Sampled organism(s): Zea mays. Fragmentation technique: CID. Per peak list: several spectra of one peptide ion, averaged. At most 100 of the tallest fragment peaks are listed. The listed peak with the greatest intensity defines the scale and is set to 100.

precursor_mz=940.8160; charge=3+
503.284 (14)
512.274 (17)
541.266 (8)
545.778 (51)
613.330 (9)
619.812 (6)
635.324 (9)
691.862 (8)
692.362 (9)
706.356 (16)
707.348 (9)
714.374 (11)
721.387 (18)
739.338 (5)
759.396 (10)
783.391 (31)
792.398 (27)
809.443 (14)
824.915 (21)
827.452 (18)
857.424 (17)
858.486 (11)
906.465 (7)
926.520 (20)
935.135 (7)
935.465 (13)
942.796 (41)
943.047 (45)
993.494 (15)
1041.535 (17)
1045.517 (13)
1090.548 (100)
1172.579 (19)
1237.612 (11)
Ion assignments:
* 1090.548 = y10
* 545.778 = y10++
* 824.915 = y15++
* 926.520 = b11
* 1172.579 = b13
* 827.452 = b10
* 512.274 = b7
* 1041.535 = b12
* 706.356 = y6
* 993.494 = y9
* 809.443 = b10-H2O
* 1045.517 = y19-NH3++
* 935.465 = parent-NH3+++ iso1
* 1237.612 = y11
* 714.374 = b9
* 613.330 = b8
* 707.348 = y6 iso1
* 906.465 = y8
* 935.135 = parent-NH3+++
Best hit: AAAAGGITTLVDMPLNSFPSTVSEETLK (prob. 90%)
Calculated monoisotopic mass: 2819.4263 Da | Bonds covered: 12 of 27